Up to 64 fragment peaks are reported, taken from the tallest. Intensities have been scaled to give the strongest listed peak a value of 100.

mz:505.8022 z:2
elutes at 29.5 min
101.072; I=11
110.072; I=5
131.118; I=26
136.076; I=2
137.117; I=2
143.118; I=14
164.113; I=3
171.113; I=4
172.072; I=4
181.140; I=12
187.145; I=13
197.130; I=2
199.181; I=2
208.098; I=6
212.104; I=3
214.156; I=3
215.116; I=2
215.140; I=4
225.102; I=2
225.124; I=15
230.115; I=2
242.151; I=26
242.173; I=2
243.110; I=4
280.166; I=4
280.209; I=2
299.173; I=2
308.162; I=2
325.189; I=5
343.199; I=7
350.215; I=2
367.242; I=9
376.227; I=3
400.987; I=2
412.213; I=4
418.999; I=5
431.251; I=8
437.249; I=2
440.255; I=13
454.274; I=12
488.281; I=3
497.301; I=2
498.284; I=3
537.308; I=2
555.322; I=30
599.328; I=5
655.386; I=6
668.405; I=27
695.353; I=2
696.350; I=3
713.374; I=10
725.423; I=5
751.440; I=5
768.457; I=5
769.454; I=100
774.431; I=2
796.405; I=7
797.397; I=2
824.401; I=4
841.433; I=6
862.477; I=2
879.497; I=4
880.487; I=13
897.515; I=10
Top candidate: IQTLTSSVR[Label:13C(6)], 99%
Modifications: a heavy SILAC label on R9 | Explained intensity: 67% | Protein: NADPH--cytochrome P450 reductase (POR, P16435) | Position in protein: 57-65 | Precursor neutral mass: 1009.590 Da
Fragment matches: 181.140 [y1], 280.209 [y2], 367.242 [y3], 454.274 [y4], 555.322 [y5], 668.405 [y6], 769.454 [y7], 897.515 [y8], 242.151 [b2], 343.199 [b3], 164.113 [y1-NH3], 350.215 [y3-NH3], 437.249 [y4-NH3], 537.308 [y5-H2O], 751.440 [y7-H2O], 376.227 [y7-H2O^2], 879.497 [y8-H2O], 880.487 [y8-NH3], 440.255 [y8-H2O^2], 225.124 [b2-NH3], 325.189 [b3-H2O], 214.156 [a2], 187.145 [internal TL-CO], 197.130 [internal TL-H2O], 212.104 [internal QT-H2O], 215.140 [internal TL], 230.115 [internal QT], 101.072 [imm. Q]

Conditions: Sample: Homo sapiens. The digest was prepared with trypsin. Precursors were fragmented using HCD; instrument: Q Exactive.